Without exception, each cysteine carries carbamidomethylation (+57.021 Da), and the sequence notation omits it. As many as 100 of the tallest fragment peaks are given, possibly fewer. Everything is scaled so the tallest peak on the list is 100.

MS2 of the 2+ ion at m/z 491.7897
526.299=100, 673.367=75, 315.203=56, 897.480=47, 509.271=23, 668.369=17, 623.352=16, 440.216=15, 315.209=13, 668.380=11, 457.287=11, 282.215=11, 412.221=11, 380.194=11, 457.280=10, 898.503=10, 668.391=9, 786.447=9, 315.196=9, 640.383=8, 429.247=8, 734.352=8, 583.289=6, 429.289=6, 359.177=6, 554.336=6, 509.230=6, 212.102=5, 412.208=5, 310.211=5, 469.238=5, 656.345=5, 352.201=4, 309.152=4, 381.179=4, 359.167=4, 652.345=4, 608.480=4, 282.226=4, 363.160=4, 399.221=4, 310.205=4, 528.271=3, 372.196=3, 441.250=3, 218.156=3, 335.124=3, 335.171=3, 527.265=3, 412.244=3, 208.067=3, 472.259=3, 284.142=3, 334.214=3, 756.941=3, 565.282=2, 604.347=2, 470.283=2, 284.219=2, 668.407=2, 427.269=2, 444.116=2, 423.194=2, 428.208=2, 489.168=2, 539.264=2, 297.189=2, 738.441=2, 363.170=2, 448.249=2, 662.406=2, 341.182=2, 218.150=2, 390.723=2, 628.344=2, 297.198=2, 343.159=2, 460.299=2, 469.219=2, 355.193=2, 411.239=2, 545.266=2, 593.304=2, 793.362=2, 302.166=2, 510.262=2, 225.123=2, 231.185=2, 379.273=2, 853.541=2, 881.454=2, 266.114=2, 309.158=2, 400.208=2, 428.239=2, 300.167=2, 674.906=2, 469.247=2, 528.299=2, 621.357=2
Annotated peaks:
  212.102 int PN
  218.150 y2
  282.215 a3
  309.158 int PNP
  310.211 b3
  315.203 y3
  380.194 int PNPA
  412.221 y4-17
  429.247 y4
  429.289 a4
  441.250 int T[-18.0106]IFP
  457.280 b4
  472.259 int IFPN
  509.271 y5-17
  526.299 y5
  554.336 b5
  640.383 a6
  656.345 y6-17
  668.380 b6
  673.367 y6
  786.447 y7
Top candidate: LT[-18.0106]IFPNPAK
Posterior probability: 90%
PTMs: dehydration on T2
Precursor error: +0.1 ppm
Intensity explained: 52%
Neutral mass: 981.565 Da
Stretches of unproven order: L1-T2, A8-K9

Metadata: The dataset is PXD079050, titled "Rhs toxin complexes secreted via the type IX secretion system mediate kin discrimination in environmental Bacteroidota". Source organism: Chryseobacterium nematophagum. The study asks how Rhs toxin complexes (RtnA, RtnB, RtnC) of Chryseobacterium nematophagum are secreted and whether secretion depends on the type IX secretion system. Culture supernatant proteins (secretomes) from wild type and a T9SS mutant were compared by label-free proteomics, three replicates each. Recorded for this sample: material: culture supernatant (secreted proteins); genotype: wild type; time: overnight culture; extract: TCA precipitation. The protease here was trypsin. Which instrument? timsTOF HT.